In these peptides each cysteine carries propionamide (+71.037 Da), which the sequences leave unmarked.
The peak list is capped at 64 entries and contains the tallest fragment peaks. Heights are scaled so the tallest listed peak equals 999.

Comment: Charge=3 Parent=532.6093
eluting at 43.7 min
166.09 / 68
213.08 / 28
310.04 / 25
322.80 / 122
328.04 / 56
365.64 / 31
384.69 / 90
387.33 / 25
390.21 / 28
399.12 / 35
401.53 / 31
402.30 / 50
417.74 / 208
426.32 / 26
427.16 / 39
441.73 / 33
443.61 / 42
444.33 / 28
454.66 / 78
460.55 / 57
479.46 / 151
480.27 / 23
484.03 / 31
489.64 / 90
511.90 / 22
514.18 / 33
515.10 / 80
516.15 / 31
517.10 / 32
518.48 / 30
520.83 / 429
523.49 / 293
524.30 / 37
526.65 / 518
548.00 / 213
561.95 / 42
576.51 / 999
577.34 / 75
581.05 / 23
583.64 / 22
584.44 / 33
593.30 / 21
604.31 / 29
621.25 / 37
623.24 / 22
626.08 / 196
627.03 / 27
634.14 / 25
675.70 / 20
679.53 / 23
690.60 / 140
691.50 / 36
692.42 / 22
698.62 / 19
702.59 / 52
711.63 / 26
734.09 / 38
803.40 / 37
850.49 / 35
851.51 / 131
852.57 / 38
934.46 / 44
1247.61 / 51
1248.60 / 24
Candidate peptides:
  ESEVGHAIEAIERR | very high
Elemental formula: C66H110N22O24
Calculated mass: 1594.8063 Da
Precursor mass error: -0.2 ppm
Matched intensity: 56%
Backbone bonds with an ion: 7 of 13
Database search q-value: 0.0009
Neutral mass: 1594.806 Da
Fragment assignments: 322.80 = y5 2+, 328.04 = b3-H2O, 384.69 = y10 3+, 417.74 = y11 3+, 427.16 = b4-H2O, 479.46 = y8 2+, 489.64 = y13 3+, 526.65 = precursor-H2O 3+, 548.00 = y9 2+, 576.51 = y10 2+, 621.25 = b6-H2O, 626.08 = y11 2+, 690.60 = y12 2+, 734.09 = y13 2+, 934.46 = b9-H2O, 1247.61 = b12-H2O, 1248.60 = b12-H2O M+1

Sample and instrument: The sample: run type: fraction series; organism: Methanosaeta and Candidatus Velamenicoccus archaeovorus (enrichment culture); material: cells; medium: methanogenic medium with limonene as carbon source; fraction: gel slice 10. For digestion, trypsin was used. The fragmentation method was CID, and the measurements were made on LTQ Orbitrap Velos. Fragments were measured at unit resolution, so match them within 0.5 m/z.